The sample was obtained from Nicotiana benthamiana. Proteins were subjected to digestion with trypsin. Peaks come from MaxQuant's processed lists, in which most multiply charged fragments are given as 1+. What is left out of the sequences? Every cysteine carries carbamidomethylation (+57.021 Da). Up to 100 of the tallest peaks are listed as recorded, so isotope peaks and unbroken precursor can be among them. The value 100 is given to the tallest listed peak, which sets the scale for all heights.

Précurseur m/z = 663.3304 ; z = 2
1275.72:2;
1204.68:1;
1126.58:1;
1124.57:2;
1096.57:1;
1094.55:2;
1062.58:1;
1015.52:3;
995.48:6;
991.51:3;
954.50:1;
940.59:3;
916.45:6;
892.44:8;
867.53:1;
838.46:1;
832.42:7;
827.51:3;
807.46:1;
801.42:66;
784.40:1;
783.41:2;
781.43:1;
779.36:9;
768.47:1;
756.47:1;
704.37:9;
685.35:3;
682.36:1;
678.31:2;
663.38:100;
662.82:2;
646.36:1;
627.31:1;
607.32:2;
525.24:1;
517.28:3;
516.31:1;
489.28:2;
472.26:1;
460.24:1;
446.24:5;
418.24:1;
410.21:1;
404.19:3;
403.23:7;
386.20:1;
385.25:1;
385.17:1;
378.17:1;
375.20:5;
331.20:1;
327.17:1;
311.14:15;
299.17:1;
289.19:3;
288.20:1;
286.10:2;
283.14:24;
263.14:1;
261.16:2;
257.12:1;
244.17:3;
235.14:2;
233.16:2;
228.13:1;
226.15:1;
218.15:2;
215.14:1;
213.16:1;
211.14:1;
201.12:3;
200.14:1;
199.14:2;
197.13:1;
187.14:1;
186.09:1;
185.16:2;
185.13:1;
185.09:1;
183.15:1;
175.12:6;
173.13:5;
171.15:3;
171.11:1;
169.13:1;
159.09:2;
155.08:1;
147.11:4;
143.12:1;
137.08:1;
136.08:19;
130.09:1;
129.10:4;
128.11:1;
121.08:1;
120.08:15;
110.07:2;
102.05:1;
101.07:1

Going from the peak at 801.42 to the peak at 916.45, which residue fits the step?
The distance between the peaks is 115.03, which fits the residue mass of aspartate (D), 115.03.

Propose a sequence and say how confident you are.
1) FYVDPPGFIDR (near certain, 99%)

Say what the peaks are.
{"801.42": "y7+", "283.14": "a2+", "136.08": "Imm-Y", "120.08": "Imm-F", "311.14": "b2+", "704.37": "y6+", "403.23": "y3+", "175.12": "y1+", "916.45": "y8+", "1015.52": "y9+", "233.16": "internal FI-CO", "261.16": "internal FI", "607.32": "y5+", "783.41": "y7-H2O+", "235.14": "internal YV-CO", "386.20": "y3-NH3+", "784.40": "y7-NH3+", "627.31": "internal PPGFID", "525.24": "b4+", "137.08": "Imm-Y isotope", "263.14": "internal YV", "378.17": "internal YVD", "121.08": "Imm-F isotope", "155.08": "internal PG", "410.21": "b3+"}